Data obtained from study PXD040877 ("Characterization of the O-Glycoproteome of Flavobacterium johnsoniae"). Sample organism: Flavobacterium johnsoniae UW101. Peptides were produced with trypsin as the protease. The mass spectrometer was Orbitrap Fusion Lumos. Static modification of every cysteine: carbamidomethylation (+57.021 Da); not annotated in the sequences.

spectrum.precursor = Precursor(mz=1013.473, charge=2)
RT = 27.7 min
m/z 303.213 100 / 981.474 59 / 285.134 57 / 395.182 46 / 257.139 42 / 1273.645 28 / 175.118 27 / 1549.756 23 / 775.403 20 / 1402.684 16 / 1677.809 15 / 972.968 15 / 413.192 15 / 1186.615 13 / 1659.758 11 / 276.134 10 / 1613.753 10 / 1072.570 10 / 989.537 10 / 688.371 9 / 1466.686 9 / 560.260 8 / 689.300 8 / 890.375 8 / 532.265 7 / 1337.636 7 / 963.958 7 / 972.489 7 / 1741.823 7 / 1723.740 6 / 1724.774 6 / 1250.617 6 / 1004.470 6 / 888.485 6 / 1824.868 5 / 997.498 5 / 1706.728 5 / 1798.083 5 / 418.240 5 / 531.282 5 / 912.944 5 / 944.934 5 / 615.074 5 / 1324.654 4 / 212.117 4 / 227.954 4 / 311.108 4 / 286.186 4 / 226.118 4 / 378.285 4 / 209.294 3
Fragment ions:
303.213  y2
981.474  precursor-CH4SO++
285.134  b2
395.182  b3-H2O
257.139  a2
1273.645  y13-CH4SO
175.118  y1
1549.756  y15-CH4SO
775.403  y8
1402.684  y14-CH4SO
1677.809  y16-CH4SO
413.192  b3
1186.615  y12-CH4SO
276.134  FQ internal
1613.753  y15
1072.570  y11-CH4SO
989.537  y10
688.371  y7
1466.686  y14
560.260  b4
689.300  b5
890.375  b7
532.265  a4
1337.636  y13
1741.823  y16
1723.740  b16
1724.774  y16-NH3
1250.617  y12
1004.470  precursor-H2O++
888.485  y9
418.240  y3
912.944  y17-CH4SO++
944.934  y17++
286.186  y2-NH3
Proposed sequence: HFQFESNM[+15.9949]TLSGAAADKR
Reliability: 0.99
Mods: oxidation on M8
Backbone bonds with an ion: 14 of 17
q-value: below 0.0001
Protein's organism: Flavobacterium johnsoniae